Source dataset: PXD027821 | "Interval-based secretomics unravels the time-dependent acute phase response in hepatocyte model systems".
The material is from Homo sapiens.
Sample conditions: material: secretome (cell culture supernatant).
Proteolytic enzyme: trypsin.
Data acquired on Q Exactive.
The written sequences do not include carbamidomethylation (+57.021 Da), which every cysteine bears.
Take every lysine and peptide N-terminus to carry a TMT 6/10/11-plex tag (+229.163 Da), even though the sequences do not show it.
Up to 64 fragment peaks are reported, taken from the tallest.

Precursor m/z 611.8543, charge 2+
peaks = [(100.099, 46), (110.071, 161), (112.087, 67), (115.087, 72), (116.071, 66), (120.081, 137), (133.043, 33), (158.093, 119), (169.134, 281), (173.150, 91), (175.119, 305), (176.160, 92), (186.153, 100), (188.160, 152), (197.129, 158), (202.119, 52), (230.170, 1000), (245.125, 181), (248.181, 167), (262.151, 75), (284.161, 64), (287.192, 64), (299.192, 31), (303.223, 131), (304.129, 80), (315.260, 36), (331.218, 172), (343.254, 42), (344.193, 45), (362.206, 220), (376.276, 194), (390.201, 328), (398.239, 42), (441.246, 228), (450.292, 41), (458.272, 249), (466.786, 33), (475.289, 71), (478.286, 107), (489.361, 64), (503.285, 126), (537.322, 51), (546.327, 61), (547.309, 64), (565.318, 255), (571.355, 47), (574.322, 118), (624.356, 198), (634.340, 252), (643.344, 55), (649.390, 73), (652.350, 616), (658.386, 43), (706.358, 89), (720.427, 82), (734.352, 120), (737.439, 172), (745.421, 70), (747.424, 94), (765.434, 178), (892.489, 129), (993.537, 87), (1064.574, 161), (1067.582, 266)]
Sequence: TFSSIPVSR
Assignment confidence: 99%
Elemental formula: C52[13C]4H92N13[15N]O16; Bond coverage: 7 of 8; Neutral mass: 1221.694 Da
Identified fragments: 112.087 immonium R-NH3, 120.081 immonium F, 158.093 y1-NH3, 175.119 y1, 230.170 tag ion, 245.125 y2-NH3, 262.151 y2, 284.161 internal PVS, 303.223 a1, 331.218 b1, 344.193 y3-NH3, 441.246 y4-NH3, 450.292 a2, 458.272 y4, 478.286 b2, 537.322 a3, 547.309 b3-H2O, 565.318 b3, 571.355 y5, 624.356 a4, 634.340 b4-H2O, 652.350 b4, 658.386 y6, 737.439 a5, 745.421 y7, 747.424 b5-H2O, 765.434 b5, 892.489 y8